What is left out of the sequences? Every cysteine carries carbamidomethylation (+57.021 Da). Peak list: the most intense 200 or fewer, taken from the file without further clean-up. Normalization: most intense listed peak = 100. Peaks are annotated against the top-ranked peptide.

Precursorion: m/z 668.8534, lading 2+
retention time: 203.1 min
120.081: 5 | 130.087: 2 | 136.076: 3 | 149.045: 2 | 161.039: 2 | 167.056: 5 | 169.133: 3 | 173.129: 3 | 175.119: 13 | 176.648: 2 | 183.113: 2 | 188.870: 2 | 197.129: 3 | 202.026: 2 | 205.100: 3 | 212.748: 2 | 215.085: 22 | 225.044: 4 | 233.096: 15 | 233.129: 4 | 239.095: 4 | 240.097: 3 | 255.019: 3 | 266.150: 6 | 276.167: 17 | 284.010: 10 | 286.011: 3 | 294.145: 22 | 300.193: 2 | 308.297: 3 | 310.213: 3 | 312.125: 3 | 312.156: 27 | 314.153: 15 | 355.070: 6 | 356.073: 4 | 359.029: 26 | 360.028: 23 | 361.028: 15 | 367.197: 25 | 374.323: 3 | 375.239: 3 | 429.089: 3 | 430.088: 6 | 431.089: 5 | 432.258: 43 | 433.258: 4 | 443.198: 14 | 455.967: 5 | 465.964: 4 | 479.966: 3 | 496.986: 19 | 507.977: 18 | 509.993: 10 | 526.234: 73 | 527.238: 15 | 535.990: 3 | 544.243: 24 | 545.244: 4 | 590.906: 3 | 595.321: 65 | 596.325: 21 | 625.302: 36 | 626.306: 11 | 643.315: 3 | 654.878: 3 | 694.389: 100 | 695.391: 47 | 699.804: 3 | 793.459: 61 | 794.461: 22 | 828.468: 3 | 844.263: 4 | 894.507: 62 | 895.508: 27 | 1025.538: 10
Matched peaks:
y1+ +R	175.119
y2+ +T	276.167
y3+ +V	375.239
y4+ +G	432.258
y5+ +Y	595.321
y6+ +V	694.389
y7+ +V	793.459
y8+ +T	894.507
y9+ +M	1025.538
b3+ +[Gln->pyro-Glu]-QTV	312.156
b4+ +M	443.198
b5+ +T	544.243
b6+ +V	643.315
b3-H2O+	294.145
b5-H2O+	526.234
b6-H2O+	625.302
internal MT-CO	205.100
internal MT-H2O	215.085
internal MT	233.096
internal TVV	300.193
imm(Y)	136.076
y4+ isotope	433.258
b5-H2O+ isotope	527.238
b5+ isotope	545.244
y5+ isotope	596.325
b6-H2O+ isotope	626.306
y6+ isotope	695.391
y7+ isotope	794.461
y8+ isotope	895.508
Sequences that fit: {"[Gln->pyro-Glu]-QTVMTVVYGVTR": "99%"}
Elemental formula: C59H97N15O18S
Theoretical neutral mass: 1335.6857 Da
Protein match: DNA-directed RNA polymerase, mitochondrial (POLRMT, O00411)
Taxon: Homo sapiens
Residues the ladder does not order: Q1-V3

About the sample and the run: In terms of species, the sample is from Homo sapiens. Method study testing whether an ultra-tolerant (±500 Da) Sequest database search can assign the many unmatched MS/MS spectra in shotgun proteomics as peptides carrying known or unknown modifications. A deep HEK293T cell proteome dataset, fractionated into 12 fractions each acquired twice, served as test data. Recorded for this sample: strain: HEK293T; material: cells; method: Q Exactive, data-dependent MS/MS. Enzymatic digestion was performed using trypsin. Tandem mass spectra were obtained by HCD.